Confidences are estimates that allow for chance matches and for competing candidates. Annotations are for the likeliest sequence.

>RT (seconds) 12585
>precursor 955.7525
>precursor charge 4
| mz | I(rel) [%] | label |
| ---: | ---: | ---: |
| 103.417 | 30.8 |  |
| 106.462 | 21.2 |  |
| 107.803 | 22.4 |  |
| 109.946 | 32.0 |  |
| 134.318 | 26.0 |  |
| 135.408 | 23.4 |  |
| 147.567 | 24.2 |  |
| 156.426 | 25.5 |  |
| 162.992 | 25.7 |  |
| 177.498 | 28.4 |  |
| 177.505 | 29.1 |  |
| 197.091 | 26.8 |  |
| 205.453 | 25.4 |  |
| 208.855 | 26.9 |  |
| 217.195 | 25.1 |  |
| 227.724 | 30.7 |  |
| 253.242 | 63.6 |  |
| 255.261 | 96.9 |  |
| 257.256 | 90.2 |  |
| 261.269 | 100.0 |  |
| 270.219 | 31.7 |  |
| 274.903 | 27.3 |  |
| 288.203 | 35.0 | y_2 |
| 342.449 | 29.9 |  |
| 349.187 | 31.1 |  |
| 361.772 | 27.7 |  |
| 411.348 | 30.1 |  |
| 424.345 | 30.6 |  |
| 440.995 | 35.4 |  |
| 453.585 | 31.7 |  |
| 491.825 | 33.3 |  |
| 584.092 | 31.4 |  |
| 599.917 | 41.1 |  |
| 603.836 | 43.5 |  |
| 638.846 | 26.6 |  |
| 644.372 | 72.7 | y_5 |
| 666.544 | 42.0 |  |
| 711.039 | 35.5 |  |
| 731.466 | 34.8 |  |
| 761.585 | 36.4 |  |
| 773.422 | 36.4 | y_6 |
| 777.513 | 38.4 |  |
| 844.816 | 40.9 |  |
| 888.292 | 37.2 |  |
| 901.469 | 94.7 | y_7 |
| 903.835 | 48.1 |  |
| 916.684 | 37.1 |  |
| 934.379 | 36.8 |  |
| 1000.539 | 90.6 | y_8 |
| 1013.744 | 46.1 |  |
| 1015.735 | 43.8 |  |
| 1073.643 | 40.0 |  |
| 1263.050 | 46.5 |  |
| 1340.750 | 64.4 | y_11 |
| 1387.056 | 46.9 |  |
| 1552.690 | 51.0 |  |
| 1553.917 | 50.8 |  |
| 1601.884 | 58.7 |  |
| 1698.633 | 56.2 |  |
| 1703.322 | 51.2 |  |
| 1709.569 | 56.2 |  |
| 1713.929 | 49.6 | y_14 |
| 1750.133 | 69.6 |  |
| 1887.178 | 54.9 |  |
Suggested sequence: (tmt)-DNNSEK(tmt)EEETK(tmt)DEMLLNLVQEVQELR, 90%
Modifications: a TMT 6/10/11-plex tag on the N-terminus, a TMT 6/10/11-plex tag on K6 and a TMT 6/10/11-plex tag on K11
Backbone bonds with an ion: 7 of 25
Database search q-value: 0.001
Order taken from the database: D1-D12, E13-L15, L16-L18, V22-E24, L25-R26

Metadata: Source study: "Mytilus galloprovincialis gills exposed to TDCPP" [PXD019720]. This sample is of Mytilus galloprovincialis origin. Experimental condition: run type: fraction series; material: gills; mixed conditions: control, solvent control (acetone) and TDCPP 10 µg/L at 7 and 28 days; extract: high pH reversed-phase peptide fraction; fraction: fraction 4. Enzyme used for proteolysis: trypsin. Instrument = LTQ Orbitrap Elite.